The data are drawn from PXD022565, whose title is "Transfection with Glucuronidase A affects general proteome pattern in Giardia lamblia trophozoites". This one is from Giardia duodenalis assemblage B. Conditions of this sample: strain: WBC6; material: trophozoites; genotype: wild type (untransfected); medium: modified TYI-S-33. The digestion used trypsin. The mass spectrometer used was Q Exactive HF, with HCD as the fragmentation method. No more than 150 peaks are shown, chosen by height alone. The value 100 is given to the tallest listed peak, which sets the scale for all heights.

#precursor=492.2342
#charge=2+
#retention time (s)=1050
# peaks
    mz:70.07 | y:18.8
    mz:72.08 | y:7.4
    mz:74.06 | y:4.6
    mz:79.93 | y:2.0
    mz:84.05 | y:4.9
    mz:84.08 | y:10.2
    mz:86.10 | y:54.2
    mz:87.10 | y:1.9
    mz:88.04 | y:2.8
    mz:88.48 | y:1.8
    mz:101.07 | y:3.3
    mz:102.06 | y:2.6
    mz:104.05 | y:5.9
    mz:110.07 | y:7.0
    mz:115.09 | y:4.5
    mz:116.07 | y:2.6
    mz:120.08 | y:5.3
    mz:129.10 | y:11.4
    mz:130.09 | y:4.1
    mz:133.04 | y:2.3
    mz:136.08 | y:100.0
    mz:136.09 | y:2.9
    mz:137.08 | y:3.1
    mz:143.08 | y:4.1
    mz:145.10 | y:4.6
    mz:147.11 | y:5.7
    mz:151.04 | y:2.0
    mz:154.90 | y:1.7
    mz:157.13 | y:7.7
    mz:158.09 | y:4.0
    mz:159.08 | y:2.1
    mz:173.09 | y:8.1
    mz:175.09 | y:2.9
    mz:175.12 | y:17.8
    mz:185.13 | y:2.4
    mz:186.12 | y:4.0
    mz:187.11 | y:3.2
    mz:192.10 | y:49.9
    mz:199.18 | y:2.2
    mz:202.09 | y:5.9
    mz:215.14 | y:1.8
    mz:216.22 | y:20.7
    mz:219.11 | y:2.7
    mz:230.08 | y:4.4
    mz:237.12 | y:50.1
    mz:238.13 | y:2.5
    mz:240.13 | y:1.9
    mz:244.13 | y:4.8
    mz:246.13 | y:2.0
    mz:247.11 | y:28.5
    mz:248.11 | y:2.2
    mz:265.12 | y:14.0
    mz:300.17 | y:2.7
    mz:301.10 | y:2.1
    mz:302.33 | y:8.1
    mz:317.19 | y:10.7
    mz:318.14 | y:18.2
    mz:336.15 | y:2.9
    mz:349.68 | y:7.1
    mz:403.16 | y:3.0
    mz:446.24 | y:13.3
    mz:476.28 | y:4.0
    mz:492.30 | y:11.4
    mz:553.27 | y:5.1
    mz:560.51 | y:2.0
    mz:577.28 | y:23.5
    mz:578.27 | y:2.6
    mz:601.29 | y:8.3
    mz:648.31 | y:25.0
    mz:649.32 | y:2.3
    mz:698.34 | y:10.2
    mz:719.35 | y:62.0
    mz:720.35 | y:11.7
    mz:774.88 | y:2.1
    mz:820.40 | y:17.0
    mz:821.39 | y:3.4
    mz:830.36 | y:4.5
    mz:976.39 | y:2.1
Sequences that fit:
#1 YTAAMEAAR 99%
Modified residues: none
Elemental formula: C41H66N12O14S
Calculated mass: 982.4542 Da
Backbone bonds with an ion: 7 of 8
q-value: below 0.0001
Observed mass: 982.454 Da
Peaks accounted for: 175.12 -> y1, 317.19 -> y3, 446.24 -> y4, 577.28 -> y5, 648.31 -> y6, 719.35 -> y7, 820.40 -> y8, 265.12 -> b2, 336.15 -> b3, 158.09 -> y1-NH3, 300.17 -> y3-NH3, 247.11 -> b2-H2O, 318.14 -> b3-H2O, 237.12 -> a2, 115.09 -> int(AA-CO), 143.08 -> int(AA), 145.10 -> int(TA-CO), 173.09 -> int(TA), 244.13 -> int(TAA), 403.16 -> int(AAME), 74.06 -> T immonium, 84.05 -> E-H2O immonium, 102.06 -> E immonium, 104.05 -> M immonium, 136.08 -> Y immonium, 137.08 -> Y immonium+i, 238.13 -> a2+i, 248.11 -> b2-H2O+i, 649.32 -> y6+i, 720.35 -> y7+i, 821.39 -> y8+i